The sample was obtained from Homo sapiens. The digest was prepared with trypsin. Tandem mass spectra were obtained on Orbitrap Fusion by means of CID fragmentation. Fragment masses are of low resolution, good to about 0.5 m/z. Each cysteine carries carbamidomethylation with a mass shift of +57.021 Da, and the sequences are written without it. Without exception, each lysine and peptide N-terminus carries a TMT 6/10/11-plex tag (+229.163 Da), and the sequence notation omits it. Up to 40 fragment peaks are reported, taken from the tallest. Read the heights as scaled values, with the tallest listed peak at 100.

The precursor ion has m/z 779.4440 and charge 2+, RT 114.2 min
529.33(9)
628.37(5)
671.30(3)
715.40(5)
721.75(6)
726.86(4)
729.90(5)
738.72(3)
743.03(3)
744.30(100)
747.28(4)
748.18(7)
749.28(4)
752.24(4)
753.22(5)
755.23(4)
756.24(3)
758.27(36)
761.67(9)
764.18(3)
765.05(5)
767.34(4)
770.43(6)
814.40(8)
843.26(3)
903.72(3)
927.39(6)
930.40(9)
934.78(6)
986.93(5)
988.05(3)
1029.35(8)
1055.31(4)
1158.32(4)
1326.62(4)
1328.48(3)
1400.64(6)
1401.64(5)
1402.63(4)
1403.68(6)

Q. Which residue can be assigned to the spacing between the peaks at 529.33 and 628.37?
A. For a gap of 99.04, the match is valine (V), with residue mass 99.07.

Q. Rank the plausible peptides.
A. GLEVSVLQAAEGR (firm)

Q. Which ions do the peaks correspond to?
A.
| m/z | ion |
|---|---|
| 744.30 | y7 |
| 843.26 | y8 |
| 930.40 | y9 |
| 1029.35 | y10 |
| 529.33 | b3 |
| 628.37 | b4 |
| 715.40 | b5 |
| 814.40 | b6 |
| 927.39 | b7 |
| 1326.62 | b11 |
| 770.43 | p-H2O²⁺ |

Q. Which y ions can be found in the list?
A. y7, y8, y9 and y10.